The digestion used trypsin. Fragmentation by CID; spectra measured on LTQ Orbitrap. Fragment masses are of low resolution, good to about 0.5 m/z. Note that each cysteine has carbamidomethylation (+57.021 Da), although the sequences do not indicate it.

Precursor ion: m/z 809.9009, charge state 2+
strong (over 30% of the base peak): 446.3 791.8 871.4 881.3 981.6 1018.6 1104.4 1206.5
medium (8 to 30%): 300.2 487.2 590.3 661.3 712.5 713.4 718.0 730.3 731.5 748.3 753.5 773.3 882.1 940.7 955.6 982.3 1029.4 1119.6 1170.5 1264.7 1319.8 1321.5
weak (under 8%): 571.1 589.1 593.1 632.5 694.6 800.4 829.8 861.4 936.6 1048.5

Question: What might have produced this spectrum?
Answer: NGQLSTFPIAGTCPR
Assignment confidence: very high, 99%

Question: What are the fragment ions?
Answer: [(871.4, "y8"), (1018.6, "y9"), (1206.5, "y11"), (661.3, "y6"), (748.3, "b7"), (1119.6, "y10"), (590.3, "y5"), (730.3, "b7-H2O"), (300.2, "b3"), (1170.5, "b12-NH3"), (1029.4, "b10"), (1319.8, "y12")]

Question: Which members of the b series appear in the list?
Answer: b3, b7 and b10.

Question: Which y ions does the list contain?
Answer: y5, y6, y8, y9, y10, y11 and y12.

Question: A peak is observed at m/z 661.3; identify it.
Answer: The peak at m/z 661.3 belongs to y6, i.e. the last 6 residues (AGTCPR), charge 1+.

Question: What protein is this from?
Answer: Anthranilate synthase component 1 (trpE, A0ABY6HA38, Acetobacterium wieringae), residues 294 to 308.